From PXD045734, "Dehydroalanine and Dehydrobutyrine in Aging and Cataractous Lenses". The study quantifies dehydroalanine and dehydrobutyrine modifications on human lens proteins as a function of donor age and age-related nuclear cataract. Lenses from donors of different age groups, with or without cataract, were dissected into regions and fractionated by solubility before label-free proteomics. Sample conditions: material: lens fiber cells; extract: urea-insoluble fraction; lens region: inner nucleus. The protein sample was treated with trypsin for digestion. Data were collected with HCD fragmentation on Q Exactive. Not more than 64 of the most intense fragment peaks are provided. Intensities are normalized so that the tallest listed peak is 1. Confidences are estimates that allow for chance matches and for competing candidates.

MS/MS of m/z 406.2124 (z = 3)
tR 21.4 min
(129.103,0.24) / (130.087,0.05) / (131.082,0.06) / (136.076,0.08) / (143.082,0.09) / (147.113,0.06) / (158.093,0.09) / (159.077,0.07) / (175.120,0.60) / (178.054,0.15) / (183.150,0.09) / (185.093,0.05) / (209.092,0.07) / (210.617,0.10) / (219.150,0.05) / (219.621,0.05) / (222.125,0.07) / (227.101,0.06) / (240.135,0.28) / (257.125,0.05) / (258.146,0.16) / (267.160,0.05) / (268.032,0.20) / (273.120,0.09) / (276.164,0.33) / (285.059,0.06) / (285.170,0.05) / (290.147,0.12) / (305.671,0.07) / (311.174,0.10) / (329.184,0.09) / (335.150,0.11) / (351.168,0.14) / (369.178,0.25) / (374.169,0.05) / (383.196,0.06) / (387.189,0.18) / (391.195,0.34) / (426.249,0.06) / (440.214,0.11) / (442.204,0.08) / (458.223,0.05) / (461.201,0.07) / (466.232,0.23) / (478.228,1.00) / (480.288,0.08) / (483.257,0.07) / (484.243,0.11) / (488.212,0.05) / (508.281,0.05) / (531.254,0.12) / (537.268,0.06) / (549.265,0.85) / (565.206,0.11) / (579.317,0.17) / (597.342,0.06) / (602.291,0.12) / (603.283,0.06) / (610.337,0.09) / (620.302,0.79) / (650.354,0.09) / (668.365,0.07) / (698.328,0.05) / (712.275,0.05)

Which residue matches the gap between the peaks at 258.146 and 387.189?
The two peaks differ by 129.043; this matches glutamate (E), residue mass 129.043.

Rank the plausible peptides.
1) EKEPIAASTN[Deamidated]R [very high]

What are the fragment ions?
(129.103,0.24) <unknown> / (130.087,0.05) <unknown> / (131.082,0.06) <int(AS-28)> / (136.076,0.08) <unknown> / (143.082,0.09) <int(AA)> / (147.113,0.06) <unknown> / (158.093,0.09) <y1-17> / (159.077,0.07) <int(AS)> / (175.120,0.60) <y1> / (178.054,0.15) <unknown> / (183.150,0.09) <unknown> / (185.093,0.05) <b3-18^2> / (209.092,0.07) <int(EP-18)> / (210.617,0.10) <unknown> / (219.150,0.05) <unknown> / (219.621,0.05) <unknown> / (222.125,0.07) <unknown> / (227.101,0.06) <int(EP)> / (240.135,0.28) <b2-18> / (257.125,0.05) <unknown> / (258.146,0.16) <b2> / (267.160,0.05) <unknown> / (268.032,0.20) <unknown> / (273.120,0.09) <y2-17> / (276.164,0.33) <unknown> / (285.059,0.06) <unknown> / (285.170,0.05) <unknown> / (290.147,0.12) <y2> / (305.671,0.07) <unknown> / (311.174,0.10) <unknown> / (329.184,0.09) <unknown> / (335.150,0.11) <unknown> / (351.168,0.14) <unknown> / (369.178,0.25) <b3-18> / (374.169,0.05) <y3-17> / (383.196,0.06) <unknown> / (387.189,0.18) <b3> / (391.195,0.34) <y3> / (426.249,0.06) <unknown> / (440.214,0.11) <unknown> / (442.204,0.08) <unknown> / (458.223,0.05) <unknown> / (461.201,0.07) <y4-17> / (466.232,0.23) <b4-18> / (478.228,1.00) <y4> / (480.288,0.08) <unknown> / (483.257,0.07) <unknown> / (484.243,0.11) <b4> / (488.212,0.05) <unknown> / (508.281,0.05) <unknown> / (531.254,0.12) <y5-18> / (537.268,0.06) <unknown> / (549.265,0.85) <y5> / (565.206,0.11) <unknown> / (579.317,0.17) <b5-18> / (597.342,0.06) <unknown> / (602.291,0.12) <y6-18> / (603.283,0.06) <unknown> / (610.337,0.09) <unknown> / (620.302,0.79) <y6> / (650.354,0.09) <b6-18> / (668.365,0.07) <b6> / (698.328,0.05) <unknown> / (712.275,0.05) <unknown>

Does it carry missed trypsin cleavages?
Yes; the enzyme missed 1, after K2.

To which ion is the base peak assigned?
The ion y4 accounts for m/z 478.228: the last 4 residues (STNR), charge 1+.